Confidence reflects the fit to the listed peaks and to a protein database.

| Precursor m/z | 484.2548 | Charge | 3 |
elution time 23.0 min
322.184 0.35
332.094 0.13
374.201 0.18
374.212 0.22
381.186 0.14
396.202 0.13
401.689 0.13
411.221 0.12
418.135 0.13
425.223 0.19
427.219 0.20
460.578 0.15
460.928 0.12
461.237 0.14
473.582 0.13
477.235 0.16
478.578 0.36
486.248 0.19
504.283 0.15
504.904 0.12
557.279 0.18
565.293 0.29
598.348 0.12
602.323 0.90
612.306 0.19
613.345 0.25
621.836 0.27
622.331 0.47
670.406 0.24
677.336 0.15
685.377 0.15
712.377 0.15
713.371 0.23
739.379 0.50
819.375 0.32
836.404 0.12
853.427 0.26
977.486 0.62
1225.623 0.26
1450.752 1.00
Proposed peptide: AHLYLNHLDQAR [0.99]
Mods: none; Molecular formula: C64H99N21O18; Monoisotopic mass: 1449.7477 Da; Mass error: -3.5 ppm; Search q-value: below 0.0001; From protein: Thymidylate synthase (thyA, Q9A6H0); Protein positions: 222-233
Peak assignments: 322.184: b3; 374.212: y3; 425.223: b7^2+; 427.219: y7^2+; 460.578: y11^3+; 478.578: p-NH3^3+; 504.283: internal LYLN; 565.293: y9^2+; 602.323: y5; 621.836: y10^2+; 712.377: b6; 739.379: y6; 836.404: y7-NH3; 853.427: y7; 1225.623: y10-NH3; 1450.752: p

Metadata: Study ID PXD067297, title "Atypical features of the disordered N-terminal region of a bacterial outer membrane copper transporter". Sample species: Caulobacter vibrioides NA1000. Experimental condition: strain: NA1000; medium: PYE. The digestion used trypsin. Instrument: timsTOF Pro.